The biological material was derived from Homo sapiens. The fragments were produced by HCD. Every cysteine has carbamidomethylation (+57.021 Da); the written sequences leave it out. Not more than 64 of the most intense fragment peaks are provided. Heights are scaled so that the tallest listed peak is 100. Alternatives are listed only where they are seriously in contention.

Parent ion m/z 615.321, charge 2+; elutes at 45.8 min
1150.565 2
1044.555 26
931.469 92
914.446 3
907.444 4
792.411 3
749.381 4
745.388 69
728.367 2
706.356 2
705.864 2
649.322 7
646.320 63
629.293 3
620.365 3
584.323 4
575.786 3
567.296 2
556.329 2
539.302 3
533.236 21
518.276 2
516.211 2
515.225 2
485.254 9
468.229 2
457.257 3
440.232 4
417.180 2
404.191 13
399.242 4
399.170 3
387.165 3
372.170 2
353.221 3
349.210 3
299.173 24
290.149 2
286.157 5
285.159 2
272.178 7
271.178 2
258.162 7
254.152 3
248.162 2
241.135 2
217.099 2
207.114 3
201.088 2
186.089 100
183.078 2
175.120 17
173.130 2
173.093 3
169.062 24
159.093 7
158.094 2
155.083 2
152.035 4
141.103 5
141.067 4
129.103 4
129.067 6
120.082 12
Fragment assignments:
- 175.120: y1 +R
- 290.149: y2 +D
- 404.191: y3 +N
- 533.236: y4 +E
- 646.320: y5 +L
- 745.388: y6 +V
- 931.469: y7 +W
- 1044.555: y8 +I
- 186.089: b2 +GQ
- 299.173: b3 +I
- 485.254: b4 +W
- 584.323: b5 +V
- 387.165: y3-17
- 515.225: y4-18
- 516.211: y4-17
- 629.293: y5-17
- 728.367: y6-17
- 914.446: y7-17
- 169.062: b2-17
- 468.229: b4-17
- 567.296: b5-17
- 158.094: a2
- 271.178: a3
- 457.257: a4
- 556.329: a5
- 258.162: WV-28 internal
- 286.157: WV internal
- 399.242: IWV internal
- 159.093: imm W
Proposed peptides:
1) GQIWVLENDR	99%
Modifications: none | Formula: C54H84N16O17 | Backbone bonds with an ion: 8 of 9 | From protein: Protein kinase C-binding protein NELL2 (NELL2, Q99435) | Residues: 650-659